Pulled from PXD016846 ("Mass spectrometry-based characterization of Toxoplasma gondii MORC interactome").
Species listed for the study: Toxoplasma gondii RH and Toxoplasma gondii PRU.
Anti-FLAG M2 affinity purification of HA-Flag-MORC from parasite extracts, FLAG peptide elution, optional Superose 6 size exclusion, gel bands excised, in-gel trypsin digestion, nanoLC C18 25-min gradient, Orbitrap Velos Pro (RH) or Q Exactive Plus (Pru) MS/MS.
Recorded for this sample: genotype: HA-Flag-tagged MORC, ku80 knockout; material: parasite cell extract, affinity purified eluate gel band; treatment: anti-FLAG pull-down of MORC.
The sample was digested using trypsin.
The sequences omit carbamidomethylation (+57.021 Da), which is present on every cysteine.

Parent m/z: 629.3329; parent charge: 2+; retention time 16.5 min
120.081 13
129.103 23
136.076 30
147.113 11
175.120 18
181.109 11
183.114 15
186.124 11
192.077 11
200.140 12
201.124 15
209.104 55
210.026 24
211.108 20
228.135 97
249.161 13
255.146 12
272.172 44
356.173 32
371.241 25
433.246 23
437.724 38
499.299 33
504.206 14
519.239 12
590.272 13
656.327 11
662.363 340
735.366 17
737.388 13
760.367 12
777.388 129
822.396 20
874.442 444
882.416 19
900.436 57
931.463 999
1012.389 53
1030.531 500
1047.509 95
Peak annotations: 175.120: y1 +R, 272.172: y2 +P, 371.241: y3 +V, 499.299: y4 +Q, 662.363: y5 +Y, 777.388: y6 +D, 874.442: y7 +P, 437.724: y7++, 931.463: y8 +G, 1030.531: y9 +V, 228.135: b2 +IN, 255.146: y2-NH3, 760.367: y6-NH3, 211.108: b2-NH3, 200.140: a2, 504.206: internal-PDYQ, 136.076: immonium Y
Top hit: INVGPDYQVPR (confident, 99%)
Cleavages seen: 9 of 10 | Observed mass: 1256.651 Da